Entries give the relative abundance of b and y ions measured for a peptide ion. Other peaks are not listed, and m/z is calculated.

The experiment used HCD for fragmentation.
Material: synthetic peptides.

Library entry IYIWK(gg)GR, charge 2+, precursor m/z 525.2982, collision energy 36
175.119 14 y1+
232.140 11 y2+
277.155 33 b2+
330.682 3 y4++
474.278 28 y3+
660.358 93 y4+
773.442 100 y5+
936.505 39 y6+

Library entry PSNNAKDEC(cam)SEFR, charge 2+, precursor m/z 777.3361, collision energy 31
175.119 16 y1+
185.092 7 b2+
299.135 12 b3+
322.187 50 y2+
413.178 22 b4+
451.230 4 y3+
484.215 31 b5+
535.732 3 y8++
538.262 10 y4+
571.251 4 y9++
612.310 14 b6+
628.272 13 y10++
685.294 45 y11++
698.293 27 y5+
727.337 15 b7+
728.810 73 y12++
827.335 53 y6+
856.380 8 b8+
942.362 100 y7+
1016.410 3 b9+
1070.457 69 y8+
1141.494 33 y9+
1232.485 16 b11+
1255.537 19 y10+
1369.580 10 y11+
1379.553 3 b12+
1456.612 4 y12+

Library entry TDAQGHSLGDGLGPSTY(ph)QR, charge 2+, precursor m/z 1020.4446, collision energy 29
175.119 12 y1+
217.082 3 b2+
288.119 2 b3+
303.178 8 y2+
416.178 2 b4+
473.199 2 b5+
546.207 14 y3+
610.258 41 b6+
647.255 11 y4+
697.290 35 b7+
734.287 8 y5+
784.349 17 y14++
810.374 27 b8+
812.859 24 y15++
831.340 35 y6+
867.396 10 b9+
876.889 6 y16++
888.361 73 y7+
912.407 50 y17++
969.921 5 y18++
982.422 61 b10+
1001.445 9 y8+
1039.444 11 b11+
1058.467 100 y9+
1152.528 30 b12+
1173.494 13 y10+
1209.549 20 b13+
1230.515 56 y11+
1343.599 23 y12+
1430.631 39 y13+
1567.690 4 y14+
1624.712 7 y15+
1865.770 3 b18+

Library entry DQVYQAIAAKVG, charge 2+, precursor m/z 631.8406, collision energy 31
175.108 7 y2+
244.093 100 b2+
303.203 19 y3+
343.161 33 b3+
374.240 9 y4+
445.277 17 y5+
506.225 4 b4+
558.361 7 y6+
629.398 12 y7+
705.320 6 b6+
757.457 12 y8+
889.441 3 b8+
920.520 28 y9+
960.479 4 b9+
1019.588 12 y10+
1088.573 2 b10+

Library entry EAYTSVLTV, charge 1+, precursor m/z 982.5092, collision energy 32
201.087 84 b2+
219.134 55 y2+
332.218 20 y3+
364.150 100 b3+
465.198 89 b4+
552.230 64 b5+
651.298 61 b6+
764.383 16 b7+

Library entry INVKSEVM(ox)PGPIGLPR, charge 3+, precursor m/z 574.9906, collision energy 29
175.119 6 y1+
228.134 18 b2+
272.172 4 y2+
326.711 24 y6++
327.203 9 b3+
355.221 2 y7++
385.256 3 y3+
385.724 5 b7++
403.748 53 y8++
442.277 26 y4+
459.242 21 b8++
477.266 5 y9++
507.768 1 b9++
536.279 4 b10++
542.330 1 b5+
555.361 7 y5+
652.414 74 y6+
671.372 7 b6+
698.884 6 y13++
709.436 18 y7+
748.419 8 y14++
770.441 30 b7+
805.440 11 y15++
806.488 100 y8+
917.476 24 b8+
1071.550 5 b10+
1268.667 2 y12+

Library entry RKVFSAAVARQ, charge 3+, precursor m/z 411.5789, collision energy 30
147.076 5 y1+
192.640 1 b3++
237.145 7 y4++
266.174 6 b4++
272.664 3 y5++
285.203 5 b2+
303.178 7 y2+
309.690 5 b5++
345.208 12 b6++
374.215 92 y3+
380.727 7 b7++
384.272 13 b3+
430.261 1 b8++
473.283 92 y4+
531.340 11 b4+
544.320 100 y5+
615.357 37 y6+
618.372 7 b5+
689.409 12 b6+
702.389 20 y7+
760.446 11 b7+
849.458 2 y8+

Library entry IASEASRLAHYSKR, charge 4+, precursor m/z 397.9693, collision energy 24
175.119 3 y1+
185.128 6 b2+
277.158 2 y4++
345.688 4 y5++
346.189 1 b10+++
390.246 4 y3+
396.891 3 y10+++
439.906 5 y11+++
468.916 82 y12+++
472.240 2 b5+
492.595 100 y13+++
553.309 8 y4+
559.315 5 y9++
594.833 21 y10++
659.355 15 y11++
690.368 2 y5+
702.871 9 y12++
707.875 2 b13++
715.373 2 b7+

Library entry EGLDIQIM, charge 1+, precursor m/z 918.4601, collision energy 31
150.058 34 y1+
187.071 10 b2+
300.155 12 b3+
391.201 14 y3+
415.182 100 b4+
528.266 36 b5+
656.325 41 b6+
769.409 15 b7+